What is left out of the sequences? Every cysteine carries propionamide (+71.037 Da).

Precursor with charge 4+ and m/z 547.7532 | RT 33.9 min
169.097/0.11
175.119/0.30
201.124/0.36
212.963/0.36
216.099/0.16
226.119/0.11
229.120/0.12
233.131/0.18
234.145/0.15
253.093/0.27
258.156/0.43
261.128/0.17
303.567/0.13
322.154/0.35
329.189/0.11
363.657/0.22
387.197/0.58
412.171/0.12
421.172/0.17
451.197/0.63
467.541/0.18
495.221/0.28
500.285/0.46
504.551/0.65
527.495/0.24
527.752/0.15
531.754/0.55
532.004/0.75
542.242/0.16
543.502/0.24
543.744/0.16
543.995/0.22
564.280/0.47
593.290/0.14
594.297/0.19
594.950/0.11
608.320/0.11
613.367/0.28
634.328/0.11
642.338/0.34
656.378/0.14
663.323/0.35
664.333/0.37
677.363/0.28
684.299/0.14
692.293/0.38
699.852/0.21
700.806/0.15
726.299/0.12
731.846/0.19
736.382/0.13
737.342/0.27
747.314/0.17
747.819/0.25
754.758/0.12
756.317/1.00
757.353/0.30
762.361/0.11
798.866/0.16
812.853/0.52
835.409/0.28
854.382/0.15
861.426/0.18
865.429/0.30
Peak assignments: 175.119 y(1); 322.154 y(2); 451.197 y(3); 564.280 y(4); 677.363 y(5); 731.846 y(12)^2; 253.093 b(2); 726.299 b(6); 363.657 b(6)^2; 421.172 b(7)^2; 692.293 b(12)^2; 756.317 b(13)^2; 504.551 b(13)^3; 812.853 b(14)^2; 542.242 b(14)^3; 258.156 y(2)-CH4SO; 387.197 y(3)-CH4SO; 500.285 y(4)-CH4SO; 613.367 y(5)-CH4SO; 699.852 y(12)-CH4SO^2; 412.171 b(7)-H2O^2; 747.314 b(13)-H2O^2; 747.819 b(13)-NH3^2; 531.754 prec-CH4SO^4; 543.502 prec-NH3^4; 532.004 prec-CH4SO^4 isotope
Leading candidate: HDKTEDDADREAQLLEM(+15.99)R (99%)
Modified residues: oxidation on M17; Chemical formula: C87H142N28O36S; Explained intensity: 57%; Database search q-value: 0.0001; Protein match: Kinesin family member 13B (KIF13B, A0A3Q1NM85); Organism: Bos taurus; Observed mass: 2186.984 Da; Order not fixed by the main ion series: H1-D2, K3-D6, A8-A12

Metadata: Sample species: Bos taurus. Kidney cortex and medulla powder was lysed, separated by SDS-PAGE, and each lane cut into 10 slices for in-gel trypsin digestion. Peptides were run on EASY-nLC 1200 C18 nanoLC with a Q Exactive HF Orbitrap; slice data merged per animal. Recorded for this sample: strain: German Holstein; material: kidney cortex and medulla; medium: total mixed ration, 15% crude protein. The proteins had been digested by trypsin. The mass spectrometer was Q Exactive HF.